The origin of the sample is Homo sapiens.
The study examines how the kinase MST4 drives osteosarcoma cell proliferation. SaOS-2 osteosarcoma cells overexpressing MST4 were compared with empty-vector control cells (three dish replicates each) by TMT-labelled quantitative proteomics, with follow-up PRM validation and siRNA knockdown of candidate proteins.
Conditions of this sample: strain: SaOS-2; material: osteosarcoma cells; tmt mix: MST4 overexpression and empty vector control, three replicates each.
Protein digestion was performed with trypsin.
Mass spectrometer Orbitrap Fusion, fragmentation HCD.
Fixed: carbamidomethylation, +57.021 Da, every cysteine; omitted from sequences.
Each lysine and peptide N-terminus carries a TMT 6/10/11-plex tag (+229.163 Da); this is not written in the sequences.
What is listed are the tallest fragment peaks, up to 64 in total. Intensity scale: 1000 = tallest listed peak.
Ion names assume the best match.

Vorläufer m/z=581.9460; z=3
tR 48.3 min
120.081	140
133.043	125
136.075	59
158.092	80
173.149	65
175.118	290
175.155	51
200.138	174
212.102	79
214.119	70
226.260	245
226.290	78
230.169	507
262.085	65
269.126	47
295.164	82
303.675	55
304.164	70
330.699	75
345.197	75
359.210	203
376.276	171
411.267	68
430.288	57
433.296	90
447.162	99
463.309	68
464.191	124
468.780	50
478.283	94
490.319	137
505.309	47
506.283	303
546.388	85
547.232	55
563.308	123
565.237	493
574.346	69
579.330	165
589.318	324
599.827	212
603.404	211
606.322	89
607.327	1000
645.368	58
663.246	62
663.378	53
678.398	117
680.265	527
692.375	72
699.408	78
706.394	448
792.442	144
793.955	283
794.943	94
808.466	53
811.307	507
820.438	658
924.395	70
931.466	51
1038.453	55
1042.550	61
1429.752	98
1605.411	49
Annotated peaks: 175.118 y1 +R; 304.164 y2 +E; 464.191 y3 +C; 565.237 y4 +T; 680.265 y5 +D; 811.307 y6 +M; 924.395 y7 +I; 359.210 b1 +E; 506.283 b2 +F; 607.327 b3 +T; 706.394 b4 +V; 820.438 b5 +N; 158.092 y1-17; 447.162 y3-17; 547.232 y4-18; 663.246 y5-17; 589.318 b3-18; 478.283 a2; 579.330 a3; 678.398 a4; 792.442 a5; 214.119 internal VN; 262.085 internal TC; 120.081 imm F; 133.043 imm C(cam); 230.169 cleaved tag
Match: EFTVNIMDTCER
Confidence: almost certain, 99%
Close rivals: none
Mods: only the fixed ones
Formula: C70[13C]4H119N18[15N]O25S2
Calculated mass: 1742.8170 Da
Intensity explained: 65%
From protein: DnaJ homolog subfamily A member 3, mitochondrial (DNAJA3, Q96EY1)
Location: 227-238
Organism: Homo sapiens
Order not shown by the fragments: none